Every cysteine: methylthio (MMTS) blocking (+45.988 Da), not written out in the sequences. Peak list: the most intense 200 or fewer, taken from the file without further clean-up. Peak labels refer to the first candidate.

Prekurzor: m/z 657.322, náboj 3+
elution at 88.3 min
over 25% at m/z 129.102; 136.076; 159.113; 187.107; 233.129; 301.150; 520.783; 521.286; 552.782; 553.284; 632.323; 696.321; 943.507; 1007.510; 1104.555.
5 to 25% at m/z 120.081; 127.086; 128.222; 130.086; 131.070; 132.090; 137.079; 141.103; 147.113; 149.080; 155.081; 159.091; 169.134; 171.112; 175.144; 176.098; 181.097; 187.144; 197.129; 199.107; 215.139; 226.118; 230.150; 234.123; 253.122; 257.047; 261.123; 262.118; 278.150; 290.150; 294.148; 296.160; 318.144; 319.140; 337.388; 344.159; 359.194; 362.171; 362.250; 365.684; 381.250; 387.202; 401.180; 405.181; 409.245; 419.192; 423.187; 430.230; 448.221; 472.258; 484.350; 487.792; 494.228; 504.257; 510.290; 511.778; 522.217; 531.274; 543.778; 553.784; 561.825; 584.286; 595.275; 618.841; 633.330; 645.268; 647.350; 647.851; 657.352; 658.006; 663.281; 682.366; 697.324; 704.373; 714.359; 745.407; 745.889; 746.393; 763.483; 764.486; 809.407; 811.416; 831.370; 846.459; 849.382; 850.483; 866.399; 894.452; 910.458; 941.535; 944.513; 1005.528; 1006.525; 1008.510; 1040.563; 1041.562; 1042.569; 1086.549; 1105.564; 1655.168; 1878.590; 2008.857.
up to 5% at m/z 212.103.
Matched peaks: y1 at 147.113, y2 at 294.148, y3 at 423.187, y4 at 494.228, y5 at 595.275, y6 at 696.321, y7 at 809.407, y8 at 910.458, y9 at 1007.510, y9 2+ at 504.257, y10 at 1104.555, y10 2+ at 552.782, b2 at 187.107, b3 at 301.150, b4 at 448.221, b8 at 866.399, y1-H2O at 129.102, y1-NH3 at 130.086, y2-CH4SO at 230.150, y3-CH4SO at 359.194, y3-H2O at 405.181, y4-CH4SO at 430.230, y5-CH4SO at 531.274, y6-CH4SO at 632.323, y7-CH4SO at 745.407, y8-CH4SO at 846.459, y9-CH4SO at 943.507, y9-CH4SO 2+ at 472.258, y10-CH4SO at 1040.563, y10-H2O at 1086.549, y10-CH4SO 2+ at 520.783, y10-H2O 2+ at 543.778, b6-H2O at 584.286, b8-NH3 at 849.382, a2 at 159.113, GP-CO internal at 127.086, GP internal at 155.081, TP-CO internal at 171.112, TP-H2O internal at 181.097, TI-CO internal at 187.144, TI-H2O internal at 197.129, TP internal at 199.107, TI internal at 215.139, PY-CO internal at 233.129, NF-CO internal at 234.123, PY internal at 261.123, NF internal at 262.118, TPP-H2O internal at 278.150, TPP internal at 296.160, GPY internal at 318.144, NFG internal at 319.140, PYT-H2O internal at 344.159, PYT internal at 362.171, PPTI internal at 409.245, GPYT internal at 419.192, PPTIT internal at 510.290, imm(F) at 120.081, imm(Y) at 136.076, imm(Y) M+1 at 137.079, y10-CH4SO 2+ M+1 at 521.286, y10 2+ M+1 at 553.284, y10 2+ M+2 at 553.784, y6-CH4SO M+1 at 633.330, y6 M+1 at 697.324, y9-CH4SO M+1 at 944.513, y9 M+1 at 1008.510, y10-CH4SO M+1 at 1041.562, y10-CH4SO M+2 at 1042.569, y10 M+1 at 1105.564
Ranked matches:
1) SVNFGPYTPPTITTAEM(ox)K - very high, 99%
Formula: C88H136N20O29S
Cleavages seen: 13 of 17
Precursor neutral mass: 1968.944 Da
Stretches of unproven order: S1-V2, G5-T8

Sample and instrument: Species: Marchantia polymorpha. Protein digestion was performed with trypsin. Acquisition: HCD on Orbitrap Exploris 480.